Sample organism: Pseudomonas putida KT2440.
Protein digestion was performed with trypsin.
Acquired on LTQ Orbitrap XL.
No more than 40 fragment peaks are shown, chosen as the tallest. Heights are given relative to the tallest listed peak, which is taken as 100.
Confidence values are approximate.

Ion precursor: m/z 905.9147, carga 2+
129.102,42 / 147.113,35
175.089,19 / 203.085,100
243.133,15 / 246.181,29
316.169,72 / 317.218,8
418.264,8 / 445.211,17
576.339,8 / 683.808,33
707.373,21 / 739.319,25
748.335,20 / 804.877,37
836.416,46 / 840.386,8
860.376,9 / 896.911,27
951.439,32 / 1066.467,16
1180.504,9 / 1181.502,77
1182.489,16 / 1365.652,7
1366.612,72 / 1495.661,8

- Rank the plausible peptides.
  {"MALEGKDDN(deam)EMGTTAVK": 0.99}

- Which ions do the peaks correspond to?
  y1-H2O at 129.102 | y1 at 147.113 | a2 at 175.089 | b2 at 203.085 | int. LE at 243.133 | y2 at 246.181 | b3 at 316.169 | y3 at 317.218 | y4 at 418.264 | b4 at 445.211 | y6 at 576.339 | y13^2 at 683.808 | y7 at 707.373 | y14-H2O^2 at 739.319 | y14^2 at 748.335 | y15^2 at 804.877 | y8 at 836.416 | y16^2 at 840.386 | b8 at 860.376 | p-H2O^2 at 896.911 | y9 at 951.439 | y10 at 1066.467 | y11 at 1181.502 | y13 at 1366.612 | y14 at 1495.661

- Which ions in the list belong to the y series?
  y1, y2, y3, y4, y6, y7, y8, y9, y10, y11, y13, y14, y15 and y16.

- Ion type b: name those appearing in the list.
  b2, b3, b4 and b8.

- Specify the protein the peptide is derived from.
  Elongation factor Tu-B (tufB, Q88QN7), residues 177 to 193 (shared; other genes: 1).

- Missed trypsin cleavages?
  Total missed: 1 (after K6).